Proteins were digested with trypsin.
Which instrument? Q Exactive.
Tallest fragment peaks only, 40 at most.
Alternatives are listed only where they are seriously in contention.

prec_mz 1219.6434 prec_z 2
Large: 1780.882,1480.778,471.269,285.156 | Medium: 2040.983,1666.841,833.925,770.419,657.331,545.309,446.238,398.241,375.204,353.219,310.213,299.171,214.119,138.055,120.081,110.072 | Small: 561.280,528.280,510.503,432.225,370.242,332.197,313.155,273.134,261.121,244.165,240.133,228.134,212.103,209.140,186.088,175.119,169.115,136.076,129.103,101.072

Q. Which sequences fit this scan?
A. VNAIFLNWPNSGILELGEPQAR - 99%

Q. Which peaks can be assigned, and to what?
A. 101.072 -> immonium Q; 120.081 -> immonium F; 175.119 -> y1; 186.088 -> int NA; 212.103 -> int PN; 214.119 -> b2; 228.134 -> int LN; 285.156 -> b3; 299.171 -> int NAI; 332.197 -> int AIF; 375.204 -> int FLN; 398.241 -> b4; 446.238 -> int NAIF; 471.269 -> y4; 528.280 -> b5-NH3; 545.309 -> b5; 561.280 -> int FLNW; 657.331 -> y6; 770.419 -> y7; 833.925 -> y15++; 1480.778 -> y14; 1666.841 -> y15; 1780.882 -> y16

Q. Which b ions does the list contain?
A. b2, b3, b4 and b5.

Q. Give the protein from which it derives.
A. Alpha-L-fucosidase (FUCA2, E1BS94), residues 384 to 405.